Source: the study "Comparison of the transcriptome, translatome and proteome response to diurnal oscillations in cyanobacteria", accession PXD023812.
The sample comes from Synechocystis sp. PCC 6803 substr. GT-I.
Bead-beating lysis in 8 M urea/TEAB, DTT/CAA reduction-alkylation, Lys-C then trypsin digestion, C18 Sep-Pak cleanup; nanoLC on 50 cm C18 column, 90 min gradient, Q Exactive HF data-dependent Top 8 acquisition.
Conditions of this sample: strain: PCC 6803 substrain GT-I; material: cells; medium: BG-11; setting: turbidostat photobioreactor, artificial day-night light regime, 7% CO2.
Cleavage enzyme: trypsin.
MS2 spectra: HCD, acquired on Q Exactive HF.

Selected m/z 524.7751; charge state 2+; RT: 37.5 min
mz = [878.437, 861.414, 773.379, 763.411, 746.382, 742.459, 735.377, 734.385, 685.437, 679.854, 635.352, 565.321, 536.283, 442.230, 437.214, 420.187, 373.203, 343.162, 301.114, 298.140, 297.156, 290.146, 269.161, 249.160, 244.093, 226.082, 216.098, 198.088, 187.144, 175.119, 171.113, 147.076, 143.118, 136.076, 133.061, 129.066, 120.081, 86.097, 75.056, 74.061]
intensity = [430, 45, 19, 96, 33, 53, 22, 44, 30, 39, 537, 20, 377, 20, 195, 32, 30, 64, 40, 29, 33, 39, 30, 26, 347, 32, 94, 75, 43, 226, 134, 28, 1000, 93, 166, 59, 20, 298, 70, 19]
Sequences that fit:
* GIN[Deamidated]QVVFDR (confidence 0.99)
Calculated monoisotopic mass: 1047.5349 Da | Mass error: +0.7 ppm | Backbone bonds with an ion: 7 of 8 | From protein: Large ribosomal subunit protein uL18 (rplR, P73305) | Location: 89-97 | Precursor neutral mass: 1047.536 Da
Marked peaks: a2 at 143.118, y5 at 635.352, y7 at 878.437, y4 at 536.283, int. N[Deamidated]Q at 244.093, L/I immonium at 86.097, y1 at 175.119, y3 at 437.214, b2 at 171.113, y6 at 763.411, int. N[Deamidated]Q-28 at 216.098, int. N[Deamidated]QV at 343.162, y7-17 at 861.414, y2 at 290.146, y6-17 at 746.382, y3-17 at 420.187, y6-18(2+) at 373.203, int. N[Deamidated]QVV at 442.230, F immonium at 120.081